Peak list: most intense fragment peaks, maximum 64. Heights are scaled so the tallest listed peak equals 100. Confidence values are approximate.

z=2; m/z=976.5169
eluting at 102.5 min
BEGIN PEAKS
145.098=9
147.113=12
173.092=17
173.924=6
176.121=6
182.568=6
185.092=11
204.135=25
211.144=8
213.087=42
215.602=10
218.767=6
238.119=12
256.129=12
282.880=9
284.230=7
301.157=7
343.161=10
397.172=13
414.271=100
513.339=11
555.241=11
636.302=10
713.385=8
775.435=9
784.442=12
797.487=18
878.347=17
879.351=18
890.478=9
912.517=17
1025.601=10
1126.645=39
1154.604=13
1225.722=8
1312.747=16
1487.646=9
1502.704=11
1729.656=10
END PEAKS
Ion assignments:
y1 +K	147.113
y2 +G	204.135
y4 +PL	414.271
y5 +V	513.339
y8 +GVQ	797.487
y9 +D	912.517
y10 +L	1025.601
y11 +T	1126.645
y12 +V	1225.722
y13 +S	1312.747
y16++ +PSA	784.442
y18++ +PD	890.478
b2 +TA	173.092
y16-H2O++	775.435
a2	145.098
internal PS	185.092
internal PL	211.144
internal PD	213.087
internal PSA-H2O	238.119
internal PSA	256.129
internal PSAS	343.161
internal PDPS	397.172
internal PDPSAS	555.241
Ranking:
- TAPDPSASVTLDGVQVPLGK | 99%
Mods: none | Elemental formula: C85H142N22O30 | Mass error: -3.6 ppm | Share of listed intensity explained: 74% | Cleavages seen: 12 of 19 | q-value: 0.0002 | Source protein: Poly [ADP-ribose] polymerase (PARP1, A0A671XE96) | Residues: 954-973 | Neutral mass: 1951.019 Da

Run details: organism=Sparus aurata. Sample details: material: skin mucus; treatment: hypoxia. Protein cleavage by trypsin. Measurements were performed with Q Exactive as the instrument.